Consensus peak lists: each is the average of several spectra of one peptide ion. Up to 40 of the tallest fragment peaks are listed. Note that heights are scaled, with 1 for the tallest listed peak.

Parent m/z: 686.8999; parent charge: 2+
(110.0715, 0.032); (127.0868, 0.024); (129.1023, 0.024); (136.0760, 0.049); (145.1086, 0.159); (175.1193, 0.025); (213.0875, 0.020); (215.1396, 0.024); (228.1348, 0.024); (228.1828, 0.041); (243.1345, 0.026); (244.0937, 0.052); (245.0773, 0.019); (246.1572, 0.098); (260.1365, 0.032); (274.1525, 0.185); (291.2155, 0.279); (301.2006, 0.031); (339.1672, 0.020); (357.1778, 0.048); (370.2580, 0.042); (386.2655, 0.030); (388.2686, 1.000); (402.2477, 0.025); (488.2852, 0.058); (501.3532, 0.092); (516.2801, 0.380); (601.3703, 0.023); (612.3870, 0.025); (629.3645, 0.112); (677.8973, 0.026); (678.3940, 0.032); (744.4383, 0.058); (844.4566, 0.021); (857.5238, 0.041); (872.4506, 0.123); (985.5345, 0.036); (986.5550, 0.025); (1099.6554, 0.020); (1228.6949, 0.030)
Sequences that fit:
1. [+144.1021]-ELEINELPK[+144.1021] [99%]
Molecular formula: C56[13C]6H105N13[15N]2O19
Organism: Plasmodium falciparum
Ions assigned:
(110.0715, 0.032) (?); (127.0868, 0.024) (?); (129.1023, 0.024) (?); (136.0760, 0.049) (?); (145.1086, 0.159) (whole tag); (175.1193, 0.025) (?); (213.0875, 0.020) (?); (215.1396, 0.024) (int(LE-CO)); (228.1348, 0.024) (int(IN)); (228.1828, 0.041) (?); (243.1345, 0.026) (int(LE)); (244.0937, 0.052) (int(NE)); (245.0773, 0.019) (?); (246.1572, 0.098) (a1); (260.1365, 0.032) (?); (274.1525, 0.185) (b1); (291.2155, 0.279) (y1); (301.2006, 0.031) (?); (339.1672, 0.020) (int(EIN-H2O)); (357.1778, 0.048) (int(EIN)); (370.2580, 0.042) (y2-H2O); (386.2655, 0.030) (?); (388.2686, 1.000) (y2); (402.2477, 0.025) (?); (488.2852, 0.058) (a3); (501.3532, 0.092) (y3); (516.2801, 0.380) (b3); (601.3703, 0.023) (a4); (612.3870, 0.025) (y4-H2O); (629.3645, 0.112) (b4); (677.8973, 0.026) (p-H2O++); (678.3940, 0.032) (p-NH3++); (744.4383, 0.058) (y5); (844.4566, 0.021) (a6); (857.5238, 0.041) (y6); (872.4506, 0.123) (b6); (985.5345, 0.036) (b7); (986.5550, 0.025) (?); (1099.6554, 0.020) (y8); (1228.6949, 0.030) (?)

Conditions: Sample from Plasmodium falciparum. Spectra were acquired by HCD fragmentation.